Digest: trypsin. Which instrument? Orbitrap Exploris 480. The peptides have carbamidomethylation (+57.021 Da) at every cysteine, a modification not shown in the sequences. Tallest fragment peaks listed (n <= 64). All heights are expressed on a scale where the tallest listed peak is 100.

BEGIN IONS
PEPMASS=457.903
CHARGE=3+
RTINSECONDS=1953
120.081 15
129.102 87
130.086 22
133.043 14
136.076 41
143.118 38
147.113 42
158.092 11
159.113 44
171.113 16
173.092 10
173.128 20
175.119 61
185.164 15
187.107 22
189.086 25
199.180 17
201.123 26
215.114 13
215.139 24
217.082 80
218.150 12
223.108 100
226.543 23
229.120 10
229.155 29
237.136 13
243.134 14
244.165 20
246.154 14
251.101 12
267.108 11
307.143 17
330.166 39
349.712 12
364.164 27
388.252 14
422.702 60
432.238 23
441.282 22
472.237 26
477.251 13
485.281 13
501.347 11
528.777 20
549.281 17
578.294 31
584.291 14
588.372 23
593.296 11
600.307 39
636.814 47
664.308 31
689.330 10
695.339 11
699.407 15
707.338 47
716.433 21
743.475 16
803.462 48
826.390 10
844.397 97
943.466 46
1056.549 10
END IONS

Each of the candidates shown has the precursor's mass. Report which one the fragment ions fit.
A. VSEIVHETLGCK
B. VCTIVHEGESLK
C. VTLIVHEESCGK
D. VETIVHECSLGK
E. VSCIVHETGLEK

Pick A, VSEIVHETLGCK.

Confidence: very high
Fragment annotation: 147.113 is y1, 307.143 is y2, 364.164 is y3, 477.251 is y4, 578.294 is y5, 707.338 is y6, 844.397 is y7, 422.702 is y7(2+), 943.466 is y8, 472.237 is y8(2+), 1056.549 is y9, 528.777 is y9(2+), 593.296 is y10(2+), 636.814 is y11(2+), 187.107 is b2, 129.102 is y1-18, 130.086 is y1-17, 689.330 is y6-18, 826.390 is y7-18, 584.291 is y10-18(2+), 159.113 is a2, 330.166 is int(SEI), 133.043 is imm C(cam)